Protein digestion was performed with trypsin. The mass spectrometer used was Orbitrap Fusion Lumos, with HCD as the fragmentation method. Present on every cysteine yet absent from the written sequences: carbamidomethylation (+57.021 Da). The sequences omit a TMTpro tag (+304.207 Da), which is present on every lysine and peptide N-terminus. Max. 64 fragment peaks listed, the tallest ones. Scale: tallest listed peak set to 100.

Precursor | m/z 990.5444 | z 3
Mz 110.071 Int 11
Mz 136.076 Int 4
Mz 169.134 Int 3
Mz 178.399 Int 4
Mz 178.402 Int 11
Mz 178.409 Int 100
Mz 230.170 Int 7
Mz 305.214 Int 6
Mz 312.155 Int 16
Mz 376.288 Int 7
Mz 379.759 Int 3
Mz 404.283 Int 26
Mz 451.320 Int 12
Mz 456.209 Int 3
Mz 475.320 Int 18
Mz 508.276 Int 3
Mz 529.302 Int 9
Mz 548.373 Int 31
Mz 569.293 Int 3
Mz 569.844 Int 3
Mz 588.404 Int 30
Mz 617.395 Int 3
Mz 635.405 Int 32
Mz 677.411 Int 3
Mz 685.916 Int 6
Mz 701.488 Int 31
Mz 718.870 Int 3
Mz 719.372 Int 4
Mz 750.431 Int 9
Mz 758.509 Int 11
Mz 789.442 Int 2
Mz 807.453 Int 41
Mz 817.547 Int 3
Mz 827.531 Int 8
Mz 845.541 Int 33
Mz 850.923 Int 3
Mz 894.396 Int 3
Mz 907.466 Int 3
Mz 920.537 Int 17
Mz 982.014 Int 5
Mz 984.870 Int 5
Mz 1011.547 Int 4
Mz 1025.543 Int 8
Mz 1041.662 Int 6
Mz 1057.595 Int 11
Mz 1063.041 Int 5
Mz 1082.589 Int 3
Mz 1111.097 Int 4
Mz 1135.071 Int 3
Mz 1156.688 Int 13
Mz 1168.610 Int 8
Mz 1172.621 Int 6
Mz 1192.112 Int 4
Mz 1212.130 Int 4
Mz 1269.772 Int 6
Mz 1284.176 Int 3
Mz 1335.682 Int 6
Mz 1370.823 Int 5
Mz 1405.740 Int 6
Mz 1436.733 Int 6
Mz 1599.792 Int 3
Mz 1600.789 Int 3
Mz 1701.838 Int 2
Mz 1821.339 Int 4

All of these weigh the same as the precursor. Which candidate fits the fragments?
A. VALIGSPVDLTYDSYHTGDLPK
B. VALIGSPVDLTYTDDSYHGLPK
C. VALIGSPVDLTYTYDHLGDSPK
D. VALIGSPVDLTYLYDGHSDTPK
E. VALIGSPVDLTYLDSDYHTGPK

Best fit: C
b and y ions matched in the spectrum: 19 for A, 20 for B, 28 for C, 19 for D and 19 for E.

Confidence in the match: very high, 99%
Peak annotations:
- 807.453: y5
- 845.541: b6
- 635.405: y3
- 701.488: b4
- 548.373: y2
- 588.404: b3
- 404.283: b1
- 475.320: b2
- 920.537: y6
- 312.155: internal PVD
- 1156.688: b9
- 451.320: y1
- 110.071: imm. H
- 1057.595: y7
- 758.509: b5
- 750.431: y4
- 529.302: y7(2+)
- 827.531: b6-H2O
- 1025.543: b16(2+)
- 376.288: a1
- 305.214: intact tag
- 1335.682: y9
- 1172.621: y8
- 1436.733: y10
- 1041.662: b8
- 1269.772: b10
- 1370.823: b11
- 984.870: p-NH3(3+)
- 1063.041: y16(2+)
- 136.076: imm. Y
- 719.372: y10(2+) iso1
- 1600.789: y11 iso1
- 1135.071: y18(2+)
- 817.547: a6
- 718.870: y10(2+)
- 1599.792: y11
- 850.923: y12(2+)
- 617.395: y3-H2O
- 907.466: y13(2+)
- 789.442: y5-H2O